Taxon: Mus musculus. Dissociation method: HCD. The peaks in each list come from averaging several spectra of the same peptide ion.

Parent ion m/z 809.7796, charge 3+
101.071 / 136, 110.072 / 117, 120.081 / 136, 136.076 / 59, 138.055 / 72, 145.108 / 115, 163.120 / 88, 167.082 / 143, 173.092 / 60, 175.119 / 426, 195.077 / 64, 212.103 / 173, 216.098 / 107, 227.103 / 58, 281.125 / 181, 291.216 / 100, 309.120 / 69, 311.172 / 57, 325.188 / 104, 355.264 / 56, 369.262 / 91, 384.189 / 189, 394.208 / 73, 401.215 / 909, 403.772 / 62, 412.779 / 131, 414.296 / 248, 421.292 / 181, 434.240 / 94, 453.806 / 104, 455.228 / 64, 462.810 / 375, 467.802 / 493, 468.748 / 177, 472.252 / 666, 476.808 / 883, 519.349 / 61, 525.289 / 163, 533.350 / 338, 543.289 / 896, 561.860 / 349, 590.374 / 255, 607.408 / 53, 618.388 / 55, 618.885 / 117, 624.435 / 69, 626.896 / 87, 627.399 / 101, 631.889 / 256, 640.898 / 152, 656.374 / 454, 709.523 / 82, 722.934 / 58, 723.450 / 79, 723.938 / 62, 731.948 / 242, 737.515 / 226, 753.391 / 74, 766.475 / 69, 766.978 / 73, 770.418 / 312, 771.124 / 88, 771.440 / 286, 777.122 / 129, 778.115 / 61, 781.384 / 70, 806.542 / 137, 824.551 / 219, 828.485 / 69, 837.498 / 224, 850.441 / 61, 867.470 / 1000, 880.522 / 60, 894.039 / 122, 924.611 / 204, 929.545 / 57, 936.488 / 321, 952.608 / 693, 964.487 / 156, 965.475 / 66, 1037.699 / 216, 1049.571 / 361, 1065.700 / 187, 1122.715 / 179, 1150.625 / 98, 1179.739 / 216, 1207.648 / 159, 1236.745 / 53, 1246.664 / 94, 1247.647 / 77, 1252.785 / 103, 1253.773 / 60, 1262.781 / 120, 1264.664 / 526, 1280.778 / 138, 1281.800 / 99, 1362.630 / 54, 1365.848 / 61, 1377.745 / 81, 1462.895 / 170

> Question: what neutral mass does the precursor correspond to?
In daltons, 2426.317, from (m/z − 1.00728) × 3.

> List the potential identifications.
[iTRAQ4plex]-LRPLLSQLGGTLS[Phospho]PNLAAPER, secure, 99%

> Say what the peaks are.
867.47 is y8; 401.22 is y3; 543.29 is y5; 476.81 is b7 2+; 952.61 is b7; 472.25 is y4; 1264.66 is y13-H3PO4; 467.80 is b7-H2O 2+; 656.37 is y6; 175.12 is y1; 1049.57 is y10-H3PO4; 561.86 is b9 2+; 533.35 is b8 2+; 936.49 is y9-H3PO4; 770.42 is y7; 631.89 is b11-H2O 2+; 590.37 is b10 2+; 414.30 is b2; 731.95 is b13-H3PO4 2+; 737.52 is b5; 837.50 is b15-H3PO4 2+; 824.55 is b6; 1037.70 is a8; 1179.74 is b10; 924.61 is a7; 384.19 is y3-NH3; 1065.70 is b8; 1122.72 is b9; 468.75 is y9-H3PO4 2+; 212.10 is internal-PN; 1462.90 is b13-H3PO4; 1207.65 is y12-H3PO4; 640.90 is b11 2+; 1280.78 is b11; 806.54 is b6-H2O; 101.07 is Q immonium; 412.78 is b6 2+; 777.12 is precursor-H3PO4 3+; 894.04 is b16-H3PO4 2+; 1262.78 is b11-H2O; 145.11 is cleaved tag; 216.10 is internal-SQ; 325.19 is internal-PNL; 1252.79 is a11; 1281.80 is b11 M+1; 1150.63 is y11-H3PO4; 434.24 is y8 2+; 369.26 is b5 2+; 709.52 is a5; 1377.75 is y14-H3PO4; 753.39 is y7-NH3; 624.44 is b4; 455.23 is y4-NH3; 403.77 is b6-H2O 2+; 850.44 is y8-NH3; 1253.77 is a11 M+1; 227.10 is internal-PE; 607.41 is b4-NH3

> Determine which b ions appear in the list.
b2, b4, b5, b6, b7, b8, b9, b10 and b11.

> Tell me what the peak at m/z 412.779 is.
At m/z 412.779: b6 2+, corresponding to the first 6 residues (LRPLLS), charge 2+.

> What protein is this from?
Rho guanine nucleotide exchange factor 1 (Arhgef1, Q61210), residues 893 to 913.

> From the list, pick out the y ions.
y1, y3, y4, y5, y6, y7 and y8.